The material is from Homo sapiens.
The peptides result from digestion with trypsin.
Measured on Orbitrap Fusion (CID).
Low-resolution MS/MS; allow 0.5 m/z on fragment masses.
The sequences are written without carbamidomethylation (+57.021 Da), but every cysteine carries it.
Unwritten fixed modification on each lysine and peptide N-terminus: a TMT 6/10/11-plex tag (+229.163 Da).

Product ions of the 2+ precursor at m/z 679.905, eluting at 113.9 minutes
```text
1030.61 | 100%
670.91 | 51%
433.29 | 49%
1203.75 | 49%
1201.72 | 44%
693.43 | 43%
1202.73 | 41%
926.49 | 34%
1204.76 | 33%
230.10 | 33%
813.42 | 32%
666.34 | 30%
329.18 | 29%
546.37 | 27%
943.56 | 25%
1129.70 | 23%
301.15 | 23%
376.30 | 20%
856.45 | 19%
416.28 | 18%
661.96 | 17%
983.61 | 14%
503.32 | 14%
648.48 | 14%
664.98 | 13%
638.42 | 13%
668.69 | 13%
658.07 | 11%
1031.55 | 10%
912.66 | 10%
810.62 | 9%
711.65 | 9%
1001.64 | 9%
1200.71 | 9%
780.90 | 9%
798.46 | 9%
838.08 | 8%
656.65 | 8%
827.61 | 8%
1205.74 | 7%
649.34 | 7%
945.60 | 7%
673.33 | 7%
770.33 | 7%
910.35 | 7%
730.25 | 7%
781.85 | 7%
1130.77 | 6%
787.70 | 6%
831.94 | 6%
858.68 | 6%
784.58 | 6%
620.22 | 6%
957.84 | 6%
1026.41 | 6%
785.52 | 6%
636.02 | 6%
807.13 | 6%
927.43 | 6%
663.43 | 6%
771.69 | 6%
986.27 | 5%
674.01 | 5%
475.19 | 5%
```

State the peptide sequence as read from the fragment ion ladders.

Precursor neutral mass is 1357.795 Da (m/z 679.905, charge state 2+).

Start at 19.018 (water plus a proton) and follow the y series from the C-terminus:
y1 376.30: +357.28 = K(+229.16)
y2 433.29: +56.99 = G
y3 546.37: +113.08 = L/I
y4 693.43: +147.06 = F
y5 856.45: +163.02 = Y
y6 943.56: +87.11 = S
y7 1030.61: +87.05 = S
Between the last y ion and the whole peptide (MH+): 328.19 = V with the terminal +229.16

b ions, from the N-terminus, starting at a proton (1.007):
b1 329.18: +328.17 = V with the terminal +229.16
b2 416.28: +87.10 = S
b3 503.32: +87.04 = S
b4 666.34: +163.02 = Y
b5 813.42: +147.08 = F
b6 926.49: +113.07 = L/I
b7 983.61: +57.12 = G
From the last b ion to the whole peptide (MH+ - H2O): 357.18 = K(+229.16)

Match = VSSYFLGK, mass (calc.) = 1357.801 Da. The steps do not tell L from I, so the letters chosen there are not shown by the ladders.

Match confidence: 99%
Ions assigned:
1030.61 y7
670.91 parent-H2O++
433.29 y2
693.43 y4
926.49 b6
813.42 b5
666.34 b4
329.18 b1
546.37 y3
943.56 y6
301.15 a1
376.30 y1
856.45 y5
416.28 b2
983.61 b7
503.32 b3
1031.55 y7 M+1
927.43 b6 M+1
475.19 a3